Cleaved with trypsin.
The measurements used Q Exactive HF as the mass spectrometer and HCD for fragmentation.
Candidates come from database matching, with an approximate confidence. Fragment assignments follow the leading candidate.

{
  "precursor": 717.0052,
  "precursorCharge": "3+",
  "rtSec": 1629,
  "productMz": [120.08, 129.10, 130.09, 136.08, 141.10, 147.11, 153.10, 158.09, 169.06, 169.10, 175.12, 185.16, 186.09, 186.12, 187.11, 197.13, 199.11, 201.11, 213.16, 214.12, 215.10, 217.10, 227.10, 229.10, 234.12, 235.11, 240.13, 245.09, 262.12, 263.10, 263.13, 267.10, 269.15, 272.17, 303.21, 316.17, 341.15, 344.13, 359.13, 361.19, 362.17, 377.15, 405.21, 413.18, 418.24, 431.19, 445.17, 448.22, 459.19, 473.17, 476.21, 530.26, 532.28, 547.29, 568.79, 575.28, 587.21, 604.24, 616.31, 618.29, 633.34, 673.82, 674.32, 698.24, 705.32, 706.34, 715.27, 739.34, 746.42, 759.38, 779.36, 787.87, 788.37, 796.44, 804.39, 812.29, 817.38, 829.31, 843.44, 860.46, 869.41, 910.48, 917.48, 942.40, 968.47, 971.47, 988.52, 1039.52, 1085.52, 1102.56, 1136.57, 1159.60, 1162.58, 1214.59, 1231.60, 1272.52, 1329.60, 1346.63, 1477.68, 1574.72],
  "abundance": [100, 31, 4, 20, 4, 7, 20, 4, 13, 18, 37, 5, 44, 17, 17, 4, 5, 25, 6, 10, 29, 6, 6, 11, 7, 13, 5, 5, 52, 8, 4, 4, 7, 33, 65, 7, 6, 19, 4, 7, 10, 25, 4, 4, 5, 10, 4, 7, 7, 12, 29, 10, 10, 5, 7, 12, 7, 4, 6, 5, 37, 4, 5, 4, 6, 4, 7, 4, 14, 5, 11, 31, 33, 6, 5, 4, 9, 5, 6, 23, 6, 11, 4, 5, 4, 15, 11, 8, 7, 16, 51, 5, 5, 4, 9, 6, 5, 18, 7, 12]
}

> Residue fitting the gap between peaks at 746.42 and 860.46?
Spacing 114.04 -> asparagine (N), residue mass 114.04.

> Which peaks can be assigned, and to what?
175.12 y1 +R, 303.21 y2 +K, 418.24 y3 +D, 532.28 y4 +N, 633.34 y5 +T, 746.42 y6 +I, 860.46 y7 +N, 988.52 y8 +Q, 1102.56 y9 +N, 1231.60 y10 +E, 616.31 y10++, 1346.63 y11 +D, 673.82 y11++, 1477.68 y12 +M, 739.34 y12++, 1574.72 y13 +P, 787.87 y13++, 215.10 b2 +VD, 362.17 b3 +F, 476.21 b4 +N, 575.28 b5 +V, 158.09 y1-NH3, 843.44 y7-NH3, 1214.59 y10-NH3, 1329.60 y11-NH3, 779.36 y13-NH3++, 459.19 b4-NH3, 1272.52 b11-NH3, 187.11 a2, 448.22 a4, 547.29 a5, 186.12 internal-NV-CO, 197.13 internal-VP, 201.11 internal-PM-CO, 214.12 internal-NV, 229.10 internal-PM, 234.12 internal-FN-CO, 235.11 internal-DF-CO, 262.12 internal-FN, 263.10 internal-DF, 344.13 internal-PMD, 361.19 internal-FNV, 377.15 internal-DFN, 473.17 internal-PMDE, 587.21 internal-PMDEN, 715.27 internal-PMDENQ, 120.08 immonium F, 674.32 y11++ 13C, 788.37 y13++ 13C

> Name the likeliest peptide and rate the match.
VDFNVPMDENQNITNDKR
Match confidence: 99%

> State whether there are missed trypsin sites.
Yes, 1; the enzyme did not cut after K17.

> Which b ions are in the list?
b2, b3, b4 and b5.

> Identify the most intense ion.
It is immonium F at m/z 120.08: the immonium ion of phenylalanine.

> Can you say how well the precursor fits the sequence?
Theoretical m/z = 717.0041, thus error = +1.5 ppm.